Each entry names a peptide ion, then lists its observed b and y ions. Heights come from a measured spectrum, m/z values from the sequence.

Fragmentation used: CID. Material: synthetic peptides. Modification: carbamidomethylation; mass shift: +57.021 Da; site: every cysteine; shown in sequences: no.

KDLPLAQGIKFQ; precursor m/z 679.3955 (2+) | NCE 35
244.13/11 "b2"
294.14/33 "y2"
357.21/30 "b3"
422.24/31 "y3"
454.27/2 "b4"
501.29/8 "y9 2+"
532.83/4 "b10 2+"
535.32/7 "y4"
557.83/18 "y10 2+"
567.35/13 "b5"
592.35/53 "y5"
606.36/100 "b11 2+"
615.35/6 "y11 2+"
638.39/26 "b6"
720.40/10 "y6"
766.45/27 "b7"
791.44/30 "y7"
823.47/7 "b8"
904.53/8 "y8"
936.55/60 "b9"
1001.58/95 "y9"
1064.65/52 "b10"
1114.66/26 "y10"
1211.71/13 "b11"
1229.69/25 "y11"

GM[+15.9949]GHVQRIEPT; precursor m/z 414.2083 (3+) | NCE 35
217.12/43 "y2"
346.16/2 "y3"
372.21/6 "y6 2+"
391.69/8 "b7 2+"
399.14/16 "b4"
421.74/4 "y7 2+"
448.23/20 "b8 2+"
459.24/22 "y4"
512.75/100 "b9 2+"
518.78/90 "y9 2+"
561.28/82 "b10 2+"
626.27/4 "b6"

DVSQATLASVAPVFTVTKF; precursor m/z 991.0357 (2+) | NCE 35
395.23/3 "y3"
494.30/3 "y4"
501.23/2 "b5"
554.82/2 "y10 2+"
595.34/6 "y5"
598.34/1 "y11 2+"
602.28/2 "b6"
715.36/6 "b7"
740.92/3 "y14 2+"
742.41/9 "y6"
776.44/1 "y15 2+"
786.40/18 "b8"
840.47/2 "y16 2+"
841.48/3 "y7"
873.43/8 "b9"
883.99/8 "y17 2+"
908.50/4 "b18 2+"
933.52/2 "y18 2+"
938.53/59 "y8"
972.50/38 "b10"
1009.57/100 "y9"
1043.54/19 "b11"
1108.64/19 "y10"
1195.67/32 "y11"
1239.66/3 "b13"
1266.71/28 "y12"
1379.79/5 "y13"
1386.73/3 "b14"
1480.84/4 "y14"
1487.77/1 "b15"
1551.88/1 "y15"
1586.84/2 "b16"
1687.89/3 "b17"

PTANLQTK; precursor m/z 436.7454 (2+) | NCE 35
147.11/4 "y1"
199.11/28 "b2"
245.16/1 "y4 2+"
248.16/15 "y2"
270.14/4 "b3"
376.22/9 "y3"
384.19/9 "b4"
388.22/7 "y7 2+"
489.30/11 "y4"
497.27/4 "b5"
603.35/20 "y5"
625.33/6 "b6"
674.38/100 "y6"
726.38/3 "b7"
775.43/57 "y7"

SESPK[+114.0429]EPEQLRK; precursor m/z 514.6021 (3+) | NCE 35
217.08/18 "b2"
272.68/1 "y4 2+"
304.11/6 "b3"
385.73/19 "y6 2+"
416.30/1 "y3"
450.25/2 "y7 2+"
544.36/2 "y4"
571.32/5 "y8 2+"
620.30/100 "b10 2+"
663.36/84 "y10 2+"
698.35/1 "b11 2+"
727.88/2 "y11 2+"
770.45/3 "y6"
772.35/3 "b6"

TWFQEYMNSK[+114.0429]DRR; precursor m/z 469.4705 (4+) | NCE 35
166.11/4 "y2 2+"
259.14/1 "y5 3+"
288.13/21 "b2"
297.16/2 "y6 3+"
331.22/5 "y2"
340.84/7 "y7 3+"
344.70/2 "y4 2+"
388.21/10 "y5 2+"
395.19/21 "y8 3+"
435.20/8 "b3"
438.21/2 "y9 3+"
445.23/65 "y6 2+"
446.25/8 "y3"
480.89/2 "y10 3+"
510.75/100 "y7 2+"
529.92/85 "y11 3+"
563.26/9 "b4"
567.59/3 "b12 3+"
592.29/57 "y8 2+"
656.81/23 "y9 2+"
692.30/23 "b5"
720.84/1 "y10 2+"
772.83/1 "b11 2+"
855.37/7 "b6"

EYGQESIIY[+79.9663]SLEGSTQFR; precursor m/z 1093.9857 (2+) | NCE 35
322.19/4 "y2"
350.13/2 "b3"
450.25/5 "y3"
478.19/6 "b4"
512.76/3 "y9 2+"
551.29/18 "y4"
607.24/6 "b5"
634.27/3 "y10 2+"
638.33/18 "y5"
694.27/6 "b6"
695.35/98 "y6"
790.87/5 "y13 2+"
807.35/16 "b7"
824.39/62 "y7"
855.39/8 "y14 2+"
919.42/9 "y15 2+"
920.44/19 "b8"
937.47/30 "y8"
947.93/12 "y16 2+"
1024.51/91 "y9"
1029.46/31 "y17 2+"
1163.47/16 "b9"
1250.50/11 "b10"
1267.54/100 "y10"
1363.58/15 "b11"
1380.62/89 "y11"
1492.62/29 "b12"
1493.70/21 "y12"
1549.65/9 "b13"
1580.74/29 "y13"
1636.68/9 "b14"
1709.78/6 "y14"
1737.73/2 "b15"
1865.78/3 "b16"
1894.86/2 "y16"

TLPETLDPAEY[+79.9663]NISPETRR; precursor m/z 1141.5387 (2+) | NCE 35
432.27/1 "y3"
441.23/2 "b4"
542.28/1 "b5"
655.37/4 "b6"
658.36/8 "y5"
708.32/5 "y11 2+"
745.40/6 "y6"
756.85/33 "y12 2+"
770.39/8 "b7"
814.36/3 "y13 2+"
858.48/2 "y7"
867.45/2 "b8"
870.90/1 "y14 2+"
921.43/8 "y15 2+"
938.48/2 "b9"
972.52/3 "y8"
985.95/17 "y16 2+"
1034.47/34 "y17 2+"
1067.53/3 "b10"
1091.01/2 "y18 2+"
1215.55/7 "y9"
1310.56/2 "b11"
1344.59/3 "y10"
1415.63/3 "y11"
1424.60/1 "b12"
1512.68/100 "y12"
1537.68/3 "b13"
1624.71/2 "b14"
1627.71/4 "y13"

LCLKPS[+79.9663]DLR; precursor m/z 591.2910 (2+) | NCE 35
175.12/5 "y1"
258.15/3 "b4 2+"
274.12/16 "b2"
288.20/100 "y2"
334.14/2 "y5 2+"
387.21/26 "b3"
390.18/2 "b6 2+"
398.19/4 "y6 2+"
403.23/50 "y3"
447.69/4 "b7 2+"
454.73/5 "y7 2+"
504.24/7 "b8 2+"
515.30/15 "b4"
534.75/21 "y8 2+"
570.23/36 "y4"
612.35/1 "b5"
667.28/15 "y5"
779.35/2 "b6"
795.38/10 "y6"
894.38/47 "b7"
908.46/18 "y7"
1007.46/4 "b8"

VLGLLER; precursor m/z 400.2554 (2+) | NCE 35
175.12/1 "y1"
213.16/27 "b2"
270.18/3 "b3"
304.16/3 "y2"
350.72/2 "y6 2+"
383.27/9 "b4"
417.25/12 "y3"
496.35/2 "b5"
530.33/2 "y4"
587.35/100 "y5"
700.44/4 "y6"

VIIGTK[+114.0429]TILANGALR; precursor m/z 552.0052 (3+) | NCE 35
175.12/1 "y1"
213.16/11 "b2"
288.20/2 "y2"
326.24/4 "b3"
357.72/5 "y7 2+"
359.24/2 "y3"
383.27/2 "b4"
414.26/2 "y8 2+"
416.26/8 "y4"
464.78/2 "y9 2+"
470.79/5 "b8 2+"
484.31/5 "b5"
527.34/9 "b9 2+"
530.30/18 "y5"
562.86/2 "b10 2+"
585.85/4 "y10 2+"
601.34/15 "y6"
619.88/5 "b11 2+"
636.38/6 "y11 2+"
648.39/1 "b12 2+"
664.89/16 "y12 2+"
683.91/2 "b13 2+"
714.43/26 "y7"
721.43/100 "y13 2+"
726.45/3 "b6"
740.45/2 "b14 2+"
777.97/2 "y14 2+"
827.51/2 "y8"
940.58/3 "b8"

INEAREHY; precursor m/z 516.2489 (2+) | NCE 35
182.08/5 "y1"
228.13/13 "b2"
319.14/9 "y2"
338.16/2 "y5 2+"
357.18/9 "b3"
402.69/6 "y6 2+"
425.71/100 "b7 2+"
428.21/2 "b4"
448.18/3 "y3"
459.71/57 "y7 2+"
584.32/4 "b5"
604.28/7 "y4"
675.32/26 "y5"
713.36/20 "b6"
804.36/32 "y6"
850.42/12 "b7"
918.41/9 "y7"

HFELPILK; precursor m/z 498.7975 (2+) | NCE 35
147.11/10 "y1"
260.20/23 "y2"
264.13/1 "b4 2+"
285.13/75 "b2"
292.21/3 "y5 2+"
312.66/14 "b5 2+"
356.73/26 "y6 2+"
369.20/8 "b6 2+"
373.28/4 "y3"
414.18/28 "b3"
425.74/7 "b7 2+"
430.27/10 "y7 2+"
470.33/49 "y4"
527.26/26 "b4"
583.42/25 "y5"
624.31/7 "b5"
712.46/100 "y6"
737.40/58 "b6"
850.48/41 "b7"
859.53/80 "y7"